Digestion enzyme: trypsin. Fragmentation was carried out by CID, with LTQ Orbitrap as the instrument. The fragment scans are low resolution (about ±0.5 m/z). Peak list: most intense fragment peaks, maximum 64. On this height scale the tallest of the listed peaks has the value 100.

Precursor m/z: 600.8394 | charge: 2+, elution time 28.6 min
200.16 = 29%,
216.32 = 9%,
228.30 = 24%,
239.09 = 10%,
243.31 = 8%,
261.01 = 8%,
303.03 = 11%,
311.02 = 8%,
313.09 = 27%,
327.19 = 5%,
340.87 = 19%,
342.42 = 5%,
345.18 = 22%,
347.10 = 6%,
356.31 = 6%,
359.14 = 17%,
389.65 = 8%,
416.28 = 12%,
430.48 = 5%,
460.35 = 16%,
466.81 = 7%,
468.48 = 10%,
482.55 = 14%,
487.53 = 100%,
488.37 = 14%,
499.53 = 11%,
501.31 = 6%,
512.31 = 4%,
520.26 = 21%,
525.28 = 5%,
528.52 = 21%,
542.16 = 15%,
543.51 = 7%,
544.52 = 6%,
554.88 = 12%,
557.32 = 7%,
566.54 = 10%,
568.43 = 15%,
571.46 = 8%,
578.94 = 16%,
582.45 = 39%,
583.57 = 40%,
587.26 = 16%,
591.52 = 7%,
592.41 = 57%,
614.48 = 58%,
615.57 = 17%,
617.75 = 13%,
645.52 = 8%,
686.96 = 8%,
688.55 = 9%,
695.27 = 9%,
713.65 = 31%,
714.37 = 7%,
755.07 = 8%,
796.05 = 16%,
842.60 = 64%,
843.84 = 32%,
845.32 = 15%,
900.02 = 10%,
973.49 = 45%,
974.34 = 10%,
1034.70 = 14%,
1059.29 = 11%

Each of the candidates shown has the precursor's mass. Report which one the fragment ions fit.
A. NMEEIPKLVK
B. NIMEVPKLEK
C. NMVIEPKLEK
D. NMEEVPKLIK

(B)
Number of matched b and y ions: 6 for A, 11 for B, 5 for C and 2 for D.

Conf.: 99%
Fragment matches:
200.16  a(2)+
228.30  b(2)+
342.42  b(3)-NH3+
359.14  b(3)+
460.35  a(4)+
487.53  y(8)++
587.26  b(5)+
614.48  y(5)+
615.57  y(5)+ M+1
713.65  y(6)+
842.60  y(7)+
973.49  y(8)+
974.34  y(8)+ M+1